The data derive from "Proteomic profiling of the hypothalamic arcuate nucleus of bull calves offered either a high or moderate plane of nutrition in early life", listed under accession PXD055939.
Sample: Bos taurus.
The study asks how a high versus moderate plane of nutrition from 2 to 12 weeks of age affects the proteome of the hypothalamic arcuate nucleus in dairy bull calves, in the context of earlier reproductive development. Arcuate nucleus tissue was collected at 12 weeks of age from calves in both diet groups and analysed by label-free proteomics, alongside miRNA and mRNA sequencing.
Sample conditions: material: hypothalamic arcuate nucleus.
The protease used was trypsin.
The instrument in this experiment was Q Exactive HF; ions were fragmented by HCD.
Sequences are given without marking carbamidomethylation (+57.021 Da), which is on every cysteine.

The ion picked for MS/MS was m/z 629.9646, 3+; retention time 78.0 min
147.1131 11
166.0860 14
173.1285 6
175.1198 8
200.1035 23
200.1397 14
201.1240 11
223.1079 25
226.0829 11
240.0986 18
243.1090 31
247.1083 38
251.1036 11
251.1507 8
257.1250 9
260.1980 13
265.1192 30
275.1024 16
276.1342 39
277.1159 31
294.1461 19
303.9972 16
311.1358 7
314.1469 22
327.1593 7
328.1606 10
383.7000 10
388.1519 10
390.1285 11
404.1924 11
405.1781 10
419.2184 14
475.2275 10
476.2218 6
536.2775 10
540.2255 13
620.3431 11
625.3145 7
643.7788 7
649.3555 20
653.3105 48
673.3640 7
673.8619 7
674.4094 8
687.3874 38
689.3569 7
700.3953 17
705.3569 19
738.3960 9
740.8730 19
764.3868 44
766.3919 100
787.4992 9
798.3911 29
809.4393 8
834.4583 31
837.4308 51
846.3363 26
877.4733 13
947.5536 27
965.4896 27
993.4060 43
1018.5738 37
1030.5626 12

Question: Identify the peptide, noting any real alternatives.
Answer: EYDAGRDGFIDLM(ox)ELK
Conf.: confident, 99%

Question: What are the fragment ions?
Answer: 147.1131 [y1 +K] | 260.1980 [y2 +L] | 536.2775 [y4 +M(ox)E] | 649.3555 [y5 +L] | 764.3868 [y6 +D] | 877.4733 [y7 +I] | 705.3569 [y12 2+] | 740.8730 [y13 2+ +A] | 798.3911 [y14 2+ +D] | 673.3640 [y12-CH4SO 2+] | 766.3919 [y14-CH4SO 2+] | 275.1024 [b2-H2O] | 390.1285 [b3-H2O] | 846.3363 [b8-H2O] | 993.4060 [b9-H2O] | 265.1192 [a2] | 673.8619 [y12-CH4SO 2+ 13C]

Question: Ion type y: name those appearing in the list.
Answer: y1, y2, y4, y5, y6, y7, y12, y13 and y14.

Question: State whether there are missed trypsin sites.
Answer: The missed-cleavage count is 1, with no cut after R6.

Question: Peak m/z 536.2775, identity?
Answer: m/z 536.2775, ion y4, the last 4 residues (MELK), charge 1+.

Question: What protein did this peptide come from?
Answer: EF-hand domain-containing protein D2 (EFHD2, A5D7A0), residues 105 to 120.